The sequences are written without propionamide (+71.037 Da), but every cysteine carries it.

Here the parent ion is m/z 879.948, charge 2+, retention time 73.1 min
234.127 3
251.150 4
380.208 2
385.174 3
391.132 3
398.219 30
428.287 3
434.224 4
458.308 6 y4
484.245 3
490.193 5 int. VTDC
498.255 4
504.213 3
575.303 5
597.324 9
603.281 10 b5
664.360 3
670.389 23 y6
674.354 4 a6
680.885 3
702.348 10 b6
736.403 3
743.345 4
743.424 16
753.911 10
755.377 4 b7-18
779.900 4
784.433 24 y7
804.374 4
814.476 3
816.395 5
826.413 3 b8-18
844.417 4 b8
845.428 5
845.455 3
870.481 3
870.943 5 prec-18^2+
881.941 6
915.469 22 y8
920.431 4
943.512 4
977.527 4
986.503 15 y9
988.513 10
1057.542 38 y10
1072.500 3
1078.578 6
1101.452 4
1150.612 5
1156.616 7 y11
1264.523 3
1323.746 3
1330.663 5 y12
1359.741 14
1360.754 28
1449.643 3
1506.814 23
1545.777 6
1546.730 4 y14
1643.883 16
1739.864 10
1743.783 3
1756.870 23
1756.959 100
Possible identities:
* LVTDCVAAMNPDAVLR (prob. 99%)
Modifications: only the fixed ones
Formula: C74H127N21O24S2
Calculated monoisotopic mass: 1757.8804 Da
Explained intensity: 31%
Bond coverage: 9 of 15
Taxon: Homo sapiens
Observed mass: 1757.881 Da
Residues the ladder does not order: L1-V2, T3-D4, P11-D12, A13-R16

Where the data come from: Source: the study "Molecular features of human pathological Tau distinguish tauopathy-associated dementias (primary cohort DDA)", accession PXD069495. Sample: Homo sapiens. Digestion was done with trypsin. Instrument | timsTOF Pro.